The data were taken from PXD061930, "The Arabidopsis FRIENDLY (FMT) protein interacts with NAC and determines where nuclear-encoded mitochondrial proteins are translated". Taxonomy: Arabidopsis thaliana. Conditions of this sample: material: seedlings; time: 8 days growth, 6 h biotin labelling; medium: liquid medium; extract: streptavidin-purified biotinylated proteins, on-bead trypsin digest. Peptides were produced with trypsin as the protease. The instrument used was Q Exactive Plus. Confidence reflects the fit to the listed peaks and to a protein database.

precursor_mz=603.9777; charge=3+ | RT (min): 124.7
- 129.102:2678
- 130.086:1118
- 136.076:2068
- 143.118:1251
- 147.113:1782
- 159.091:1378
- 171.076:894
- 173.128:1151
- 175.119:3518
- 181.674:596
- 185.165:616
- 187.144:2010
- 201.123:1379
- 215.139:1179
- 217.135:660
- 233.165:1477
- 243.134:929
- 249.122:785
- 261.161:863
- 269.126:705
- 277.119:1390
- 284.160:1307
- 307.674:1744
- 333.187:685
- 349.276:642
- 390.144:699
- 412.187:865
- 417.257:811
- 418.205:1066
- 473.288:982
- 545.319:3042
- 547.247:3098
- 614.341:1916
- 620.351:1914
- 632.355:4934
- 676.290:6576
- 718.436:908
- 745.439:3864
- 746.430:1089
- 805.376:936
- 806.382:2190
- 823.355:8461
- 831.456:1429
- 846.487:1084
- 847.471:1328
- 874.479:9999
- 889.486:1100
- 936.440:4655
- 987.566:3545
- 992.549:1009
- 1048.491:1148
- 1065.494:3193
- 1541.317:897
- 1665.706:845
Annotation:
175.12  y1 +R
418.21  y3 +NE
547.25  y4 +E
676.29  y5 +E
823.36  y6 +F
412.19  y6++
936.44  y7 +L
1065.49  y8 +E
417.26  b3 +RFL
545.32  b4 +Q
632.36  b5 +S
745.44  b6 +L
874.48  b7 +E
987.57  b8 +L
614.34  b5-H2O
307.67  b5-H2O++
846.49  a7
173.13  int SL-CO
201.12  int SL
215.14  int LE-CO
233.17  int FL-CO
243.13  int LE
249.12  int FE-CO
261.16  int FL
277.12  int FE
Interpretation: RFLQSLELFEENER - 99%
Elemental formula: C80H124N22O26
Precursor error: +3.1 ppm
Bonds covered: 10 of 13
Observed mass: 1808.911 Da
Order not shown by the fragments: R1-L3, N12-E13